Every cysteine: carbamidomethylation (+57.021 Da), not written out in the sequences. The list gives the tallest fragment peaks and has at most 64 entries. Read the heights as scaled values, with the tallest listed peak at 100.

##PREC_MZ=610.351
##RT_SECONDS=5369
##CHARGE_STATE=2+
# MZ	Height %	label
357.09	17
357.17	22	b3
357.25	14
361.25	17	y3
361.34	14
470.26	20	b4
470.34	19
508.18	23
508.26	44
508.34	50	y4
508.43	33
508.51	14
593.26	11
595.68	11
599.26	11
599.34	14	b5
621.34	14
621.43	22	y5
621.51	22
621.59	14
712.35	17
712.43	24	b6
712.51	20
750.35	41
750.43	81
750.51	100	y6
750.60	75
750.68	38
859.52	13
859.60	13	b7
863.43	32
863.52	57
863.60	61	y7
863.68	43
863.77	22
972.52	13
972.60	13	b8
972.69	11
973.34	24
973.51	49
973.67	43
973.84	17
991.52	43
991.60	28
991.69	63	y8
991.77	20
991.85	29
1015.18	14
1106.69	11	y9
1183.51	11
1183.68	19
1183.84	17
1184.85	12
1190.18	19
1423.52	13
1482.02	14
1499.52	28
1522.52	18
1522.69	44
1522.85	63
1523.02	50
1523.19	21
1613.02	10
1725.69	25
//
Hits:
  LDQIELFLTK, probability 99%
Mods: none
Molecular formula: C57H94N12O17
Theoretical neutral mass: 1218.6860 Da
Bond coverage: 8 of 9
Observed mass: 1218.687 Da
Cleavage: one end was not made by the enzyme
Residues the ladder does not order: T9-K10

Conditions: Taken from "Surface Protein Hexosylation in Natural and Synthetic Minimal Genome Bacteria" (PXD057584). Species listed for the study: Mycoplasmoides genitalium G37 and Mycoplasma mycoides subsp. capri str. GM12. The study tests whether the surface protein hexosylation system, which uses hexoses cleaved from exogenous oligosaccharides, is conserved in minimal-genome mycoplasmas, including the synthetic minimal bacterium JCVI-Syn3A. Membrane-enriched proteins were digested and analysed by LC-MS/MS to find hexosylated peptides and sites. The sample: strain: JCVI-Syn3A; material: membrane-enriched cell fraction; genotype: synthetic minimal genome; medium: SP4 medium with 3 mg/mL maltose; time: stationary phase; extract: trypsin/Lys-C digest, C18 cleanup. The protease here was trypsin. The instrument in this experiment was LTQ Orbitrap Velos Pro. MS2 resolution: low (0.5 m/z tolerance).